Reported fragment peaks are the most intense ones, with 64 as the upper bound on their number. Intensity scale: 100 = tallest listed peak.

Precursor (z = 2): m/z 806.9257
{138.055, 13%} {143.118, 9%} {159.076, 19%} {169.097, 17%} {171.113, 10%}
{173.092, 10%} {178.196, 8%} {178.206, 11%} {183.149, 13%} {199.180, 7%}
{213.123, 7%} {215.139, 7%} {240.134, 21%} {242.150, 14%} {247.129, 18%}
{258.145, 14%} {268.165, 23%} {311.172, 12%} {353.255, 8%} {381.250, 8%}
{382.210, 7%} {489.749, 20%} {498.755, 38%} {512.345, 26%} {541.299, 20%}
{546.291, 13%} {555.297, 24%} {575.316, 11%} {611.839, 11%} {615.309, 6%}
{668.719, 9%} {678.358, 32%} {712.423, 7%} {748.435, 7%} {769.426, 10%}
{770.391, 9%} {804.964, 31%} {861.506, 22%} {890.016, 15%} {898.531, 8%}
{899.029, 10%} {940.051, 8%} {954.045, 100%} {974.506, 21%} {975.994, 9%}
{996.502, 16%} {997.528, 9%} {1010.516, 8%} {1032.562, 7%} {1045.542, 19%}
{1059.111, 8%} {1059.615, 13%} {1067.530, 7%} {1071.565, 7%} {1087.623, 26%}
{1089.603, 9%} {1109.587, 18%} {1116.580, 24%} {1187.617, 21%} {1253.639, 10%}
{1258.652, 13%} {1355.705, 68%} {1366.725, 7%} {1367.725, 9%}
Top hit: SAVPAAAAGRWNTLLD (high)
Monoisotopic mass: 1611.8369 Da
Precursor error: -0.0 ppm
Explained intensity: 33%
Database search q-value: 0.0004
Taxon: Physcomitrium patens
Neutral mass: 1611.837 Da
Annotated peaks:
| m/z | ion |
|---|---|
| 159.076 | b_2 |
| 240.134 | b_3-H2O |
| 247.129 | y_2 |
| 258.145 | b_3 |
| 268.165 | int AVP |
| 311.172 | int PAAA |
| 382.210 | int PAAAA |
| 678.358 | y_13^2+ |
| 974.506 | y_8 |
| 1045.542 | y_9 |
| 1116.580 | y_10 |
| 1187.617 | y_11 |
| 1253.639 | b_13 |
| 1258.652 | y_12 |
| 1355.705 | y_13 |
| 1366.725 | b_14 |
| 1367.725 | b_14 isotope |

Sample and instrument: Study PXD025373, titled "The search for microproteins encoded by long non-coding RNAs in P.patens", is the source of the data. Source species: Physcomitrium patens. Sample conditions: material: gametophore; extract: endogenous peptides. Peptides analyzed as is, no protease digest. Precursors were fragmented using HCD; instrument: Q Exactive HF.